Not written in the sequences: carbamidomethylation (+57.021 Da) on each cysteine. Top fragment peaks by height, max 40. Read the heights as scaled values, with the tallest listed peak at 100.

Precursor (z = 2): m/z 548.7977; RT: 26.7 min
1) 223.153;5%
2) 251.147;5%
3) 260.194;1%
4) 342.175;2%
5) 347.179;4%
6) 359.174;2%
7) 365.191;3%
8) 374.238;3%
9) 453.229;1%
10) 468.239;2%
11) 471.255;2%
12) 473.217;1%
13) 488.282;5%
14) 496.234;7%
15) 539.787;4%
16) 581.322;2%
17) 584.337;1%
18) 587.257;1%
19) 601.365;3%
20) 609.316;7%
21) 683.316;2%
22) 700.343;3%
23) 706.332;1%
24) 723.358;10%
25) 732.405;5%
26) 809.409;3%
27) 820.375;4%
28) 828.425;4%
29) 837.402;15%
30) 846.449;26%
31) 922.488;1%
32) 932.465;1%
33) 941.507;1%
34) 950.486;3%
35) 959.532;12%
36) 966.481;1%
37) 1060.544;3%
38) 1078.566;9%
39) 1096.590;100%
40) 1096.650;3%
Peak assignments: 260.19 y(2), 374.24 y(3), 488.28 y(4), 601.37 y(5), 732.41 y(6), 846.45 y(7), 959.53 y(8), 251.15 b(2), 365.19 b(3), 496.23 b(4), 609.32 b(5), 723.36 b(6), 837.40 b(7), 950.49 b(8), 471.26 y(4)-NH3, 584.34 y(5)-NH3, 347.18 b(3)-H2O, 706.33 b(6)-NH3, 820.38 b(7)-NH3, 223.15 a(2), 468.24 a(4), 581.32 a(5), 809.41 a(7), 922.49 a(8), 1096.59 parent, 342.18 int. LNN, 359.17 int. LNM, 473.22 int. NMLN
What it could be:
#1 HLNMLNNLK - 0.99
Molecular formula: C47H81N15O13S
Calculated mass: 1095.5859 Da
Explained intensity: 88%
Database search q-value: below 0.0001
Residues the ladder does not order: none

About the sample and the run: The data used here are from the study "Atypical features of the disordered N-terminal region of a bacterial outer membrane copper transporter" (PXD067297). The sample was prepared from Caulobacter vibrioides NA1000. Sample details: strain: NA1000; medium: PYE. Proteolysis was carried out with trypsin. Source instrument: timsTOF Pro.